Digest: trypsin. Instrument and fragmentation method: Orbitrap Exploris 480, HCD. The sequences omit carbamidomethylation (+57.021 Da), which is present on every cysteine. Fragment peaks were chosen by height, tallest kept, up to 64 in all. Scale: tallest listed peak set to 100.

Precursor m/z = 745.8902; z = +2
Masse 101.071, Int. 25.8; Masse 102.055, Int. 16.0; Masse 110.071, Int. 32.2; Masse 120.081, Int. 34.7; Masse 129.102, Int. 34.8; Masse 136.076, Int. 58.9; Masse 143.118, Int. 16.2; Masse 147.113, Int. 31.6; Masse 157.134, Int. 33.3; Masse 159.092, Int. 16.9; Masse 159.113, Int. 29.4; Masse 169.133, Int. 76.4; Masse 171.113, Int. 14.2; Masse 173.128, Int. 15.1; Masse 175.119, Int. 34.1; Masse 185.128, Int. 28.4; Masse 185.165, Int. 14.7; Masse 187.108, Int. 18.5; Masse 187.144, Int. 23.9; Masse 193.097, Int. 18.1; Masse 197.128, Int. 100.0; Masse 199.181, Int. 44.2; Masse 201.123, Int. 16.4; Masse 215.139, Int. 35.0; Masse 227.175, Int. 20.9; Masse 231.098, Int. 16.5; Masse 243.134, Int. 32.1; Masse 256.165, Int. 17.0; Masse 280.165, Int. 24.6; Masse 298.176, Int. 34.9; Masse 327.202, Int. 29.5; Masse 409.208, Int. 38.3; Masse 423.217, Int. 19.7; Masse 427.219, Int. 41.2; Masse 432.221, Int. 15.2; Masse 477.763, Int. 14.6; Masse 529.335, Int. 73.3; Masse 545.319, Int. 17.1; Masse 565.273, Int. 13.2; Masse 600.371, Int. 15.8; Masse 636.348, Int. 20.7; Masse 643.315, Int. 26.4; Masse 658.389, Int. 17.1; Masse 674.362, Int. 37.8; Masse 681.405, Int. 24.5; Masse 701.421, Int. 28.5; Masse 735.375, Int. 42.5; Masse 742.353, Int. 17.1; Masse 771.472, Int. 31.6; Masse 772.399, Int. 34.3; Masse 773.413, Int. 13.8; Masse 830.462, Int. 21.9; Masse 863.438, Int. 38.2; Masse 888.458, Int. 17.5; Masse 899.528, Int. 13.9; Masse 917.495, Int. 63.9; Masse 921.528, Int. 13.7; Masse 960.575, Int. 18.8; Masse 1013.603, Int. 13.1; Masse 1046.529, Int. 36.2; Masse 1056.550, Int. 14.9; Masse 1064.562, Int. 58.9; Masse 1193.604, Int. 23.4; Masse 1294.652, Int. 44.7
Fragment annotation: {"147.113": "y1", "529.335": "y5", "600.371": "y6", "701.421": "y7", "830.462": "y8", "917.495": "y9", "1064.562": "y10", "1193.604": "y11", "1294.652": "y12", "197.128": "b2", "298.176": "b3", "427.219": "b4", "129.102": "y1-H2O", "280.165": "b3-H2O", "409.208": "b4-H2O", "643.315": "b6-H2O", "169.133": "a2", "102.055": "E immonium", "120.081": "F immonium"}
Plausible peptides:
1. (+26.02)-VATEFSETAPATLK (0.85)
PTMs: an acetaldehyde adduct on the N-terminus | Monoisotopic mass: 1489.7664 Da | Explained intensity: 42% | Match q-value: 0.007